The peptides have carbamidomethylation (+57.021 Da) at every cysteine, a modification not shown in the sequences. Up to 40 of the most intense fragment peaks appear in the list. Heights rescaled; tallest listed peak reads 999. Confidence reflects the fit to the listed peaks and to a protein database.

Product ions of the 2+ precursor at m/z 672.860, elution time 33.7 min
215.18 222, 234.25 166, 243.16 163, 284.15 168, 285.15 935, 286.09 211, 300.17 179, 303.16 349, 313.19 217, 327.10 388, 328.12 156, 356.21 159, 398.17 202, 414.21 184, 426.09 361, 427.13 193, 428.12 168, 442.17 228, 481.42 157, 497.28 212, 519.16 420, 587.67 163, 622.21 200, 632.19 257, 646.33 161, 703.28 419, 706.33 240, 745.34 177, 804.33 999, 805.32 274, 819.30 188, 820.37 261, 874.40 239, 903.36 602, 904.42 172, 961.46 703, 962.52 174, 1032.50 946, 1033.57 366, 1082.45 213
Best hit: AAGIEVTAISEQR (almost certain)
PTMs: none; Formula: C56H97N17O21; Theoretical neutral mass: 1343.7045 Da; Explained intensity: 52%; Bonds covered: 7 of 12; Taxon: Bacillus subtilis; Observed mass: 1343.705 Da; Stretches of unproven order: A1-I4, S10-E11, Q12-R13
Labelled peaks: 285.15 a4 or y2-H2O, 303.16 y2, 313.19 b4, 414.21 a5 or y3-H2O, 442.17 b5, 519.16 y4, 632.19 y5, 703.28 y6, 804.33 y7, 805.32 y7 M+1, 903.36 y8, 904.42 y8 M+1, 1032.50 y9, 1033.57 y9 M+1

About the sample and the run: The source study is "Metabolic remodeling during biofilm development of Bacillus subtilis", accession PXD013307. Biological source: Bacillus subtilis subsp. subtilis NCIB 3610 = ATCC 6051 = DSM 10. Conditions of this sample: strain: NCIB 3610; material: pellicle biofilm cells; time: 32 h. Digestion of the proteins employed trypsin. How were the ions fragmented? By HCD. Fragments were measured at unit resolution, so match them within 0.5 m/z.